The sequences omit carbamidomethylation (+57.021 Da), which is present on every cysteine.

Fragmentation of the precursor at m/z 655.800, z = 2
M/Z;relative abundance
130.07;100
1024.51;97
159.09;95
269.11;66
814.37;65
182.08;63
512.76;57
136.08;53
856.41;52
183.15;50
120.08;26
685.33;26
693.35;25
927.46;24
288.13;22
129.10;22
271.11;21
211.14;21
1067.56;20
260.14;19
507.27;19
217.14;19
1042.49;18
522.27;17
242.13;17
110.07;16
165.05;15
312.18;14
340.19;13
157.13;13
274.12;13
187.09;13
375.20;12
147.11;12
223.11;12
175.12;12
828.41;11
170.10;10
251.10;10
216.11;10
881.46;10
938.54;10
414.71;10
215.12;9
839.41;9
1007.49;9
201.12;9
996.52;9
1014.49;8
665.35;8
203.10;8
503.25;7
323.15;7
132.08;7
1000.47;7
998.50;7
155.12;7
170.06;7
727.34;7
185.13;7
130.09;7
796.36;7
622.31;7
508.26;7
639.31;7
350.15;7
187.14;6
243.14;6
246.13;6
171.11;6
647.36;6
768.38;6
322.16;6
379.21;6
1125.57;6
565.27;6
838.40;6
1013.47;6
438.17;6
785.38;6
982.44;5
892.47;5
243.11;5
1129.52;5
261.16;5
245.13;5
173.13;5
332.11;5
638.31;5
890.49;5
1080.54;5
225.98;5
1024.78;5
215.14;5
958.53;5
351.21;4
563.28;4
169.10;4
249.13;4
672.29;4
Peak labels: 110.07 [imm(H)], 136.08 [imm(Y)], 157.13 [a2], 159.09 [imm(W)], 182.08 [y1], 185.13 [b2], 245.13 [b5-H2O^2+], 251.10 [y2-H2O], 269.11 [y2], 323.15 [internal-GHQ], 351.21 [a4], 379.21 [b4], 507.27 [b5], 665.35 [a6], 693.35 [b6], 828.41 [a7], 838.40 [b7-H2O], 856.41 [b7], 1014.49 [a8], 1042.49 [b8], 1129.52 [b9]
Interpretation: ALGHQWYWSY - confident, 99%
Mods: none
Chemical formula: C65H79N15O15
Explained intensity: 31%
Termini: one end was not made by the enzyme
Order not fixed by the main ion series: A1-L2, G3-H4

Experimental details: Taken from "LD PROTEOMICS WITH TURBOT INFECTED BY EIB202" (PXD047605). Biological source: Scophthalmus maximus. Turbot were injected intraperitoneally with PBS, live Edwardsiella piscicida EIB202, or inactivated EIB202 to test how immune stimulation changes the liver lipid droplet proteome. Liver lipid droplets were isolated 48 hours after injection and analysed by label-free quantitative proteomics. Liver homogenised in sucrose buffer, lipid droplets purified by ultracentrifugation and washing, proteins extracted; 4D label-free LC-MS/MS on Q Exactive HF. The sample: material: liver lipid droplets; time: 48 hours post-injection; treatment: PBS injection (control). The proteins were cleaved with trypsin. Recorded with HCD fragmentation (instrument: Q Exactive HF).